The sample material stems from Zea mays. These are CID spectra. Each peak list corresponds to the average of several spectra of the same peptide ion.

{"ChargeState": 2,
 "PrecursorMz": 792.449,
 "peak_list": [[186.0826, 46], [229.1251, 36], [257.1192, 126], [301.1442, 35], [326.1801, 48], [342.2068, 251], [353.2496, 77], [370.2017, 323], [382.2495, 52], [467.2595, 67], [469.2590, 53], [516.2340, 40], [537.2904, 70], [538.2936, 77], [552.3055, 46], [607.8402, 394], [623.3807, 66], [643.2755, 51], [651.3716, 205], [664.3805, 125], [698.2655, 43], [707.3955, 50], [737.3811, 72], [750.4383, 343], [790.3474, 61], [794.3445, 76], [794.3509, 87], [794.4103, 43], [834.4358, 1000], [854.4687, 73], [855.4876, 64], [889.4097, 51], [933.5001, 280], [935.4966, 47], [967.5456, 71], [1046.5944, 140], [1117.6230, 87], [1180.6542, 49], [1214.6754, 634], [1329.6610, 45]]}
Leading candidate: AGGALPALVPSFVGATR
Confidence: 0.99
PTMs: none; Formula: C72H118N20O20; Calculated mass: 1582.8831 Da; Backbone bonds with an ion: 9 of 16
Matched peaks: 186.0826 (b3); 229.1251 (a4); 257.1192 (b4); 342.2068 (a5); 370.2017 (b5); 467.2595 (b6); 538.2936 (b7); 607.8402 (y12²⁺); 623.3807 (a8); 651.3716 (b8); 664.3805 (y13²⁺); 737.3811 (y7); 750.4383 (b9); 834.4358 (y8); 933.5001 (y9); 1046.5944 (y10); 1117.6230 (y11); 1180.6542 (b13); 1214.6754 (y12)